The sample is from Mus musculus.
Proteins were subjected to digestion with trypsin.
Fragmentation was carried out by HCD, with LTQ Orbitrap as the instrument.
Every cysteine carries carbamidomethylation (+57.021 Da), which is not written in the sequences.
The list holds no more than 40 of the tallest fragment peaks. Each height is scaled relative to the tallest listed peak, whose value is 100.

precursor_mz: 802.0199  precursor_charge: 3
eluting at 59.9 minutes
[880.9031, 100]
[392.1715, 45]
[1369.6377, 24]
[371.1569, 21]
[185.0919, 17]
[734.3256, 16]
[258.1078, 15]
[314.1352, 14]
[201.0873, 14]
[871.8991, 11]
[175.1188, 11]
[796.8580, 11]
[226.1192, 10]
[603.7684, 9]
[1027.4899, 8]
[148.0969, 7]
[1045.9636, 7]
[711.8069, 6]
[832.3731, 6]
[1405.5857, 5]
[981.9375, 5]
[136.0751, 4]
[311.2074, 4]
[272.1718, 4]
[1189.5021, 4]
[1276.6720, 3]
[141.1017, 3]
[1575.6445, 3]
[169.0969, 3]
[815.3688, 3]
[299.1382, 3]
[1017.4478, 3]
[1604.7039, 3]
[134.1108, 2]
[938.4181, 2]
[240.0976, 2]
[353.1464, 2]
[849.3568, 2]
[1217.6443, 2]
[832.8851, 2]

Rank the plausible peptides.
(+42.01)-AAEGASDPAGLSEGSGRDGAVDGCR
Posterior probability: 0.99
Alternative assignments: nothing close

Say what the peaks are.
141.1017 [int. PA-CO] | 169.0969 [int. PA] | 175.1188 [y1] | 185.0919 [b2] | 201.0873 [int. AE] | 226.1192 [int. PAG] | 240.0976 [int. AEG-H2O] | 258.1078 [int. AEG] | 314.1352 [b3] | 353.1464 [b4-H2O] | 371.1569 [b4] | 392.1715 [y3] | 603.7684 [y12++] | 711.8069 [y14++] | 734.3256 [y7] | 796.8580 [y16++] | 832.3731 [y17++] | 849.3568 [y8] | 871.8991 [y18-H2O++] | 880.9031 [y18++] | 938.4181 [y19++] | 981.9375 [y20++] | 1017.4478 [y21++] | 1045.9636 [y22++] | 1189.5021 [y12-NH3] | 1405.5857 [y14-NH3]

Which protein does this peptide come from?
Structural maintenance of chromosomes flexible hinge domain-containing protein 1 (Smchd1, Q6P5D8), residues 2 to 26.

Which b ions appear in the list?
b2, b3 and b4.

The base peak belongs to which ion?
m/z 880.9031 is labelled y18++, which refers to the last 18 residues (PAGLSEGSGRDGAVDGCR), charge 2+.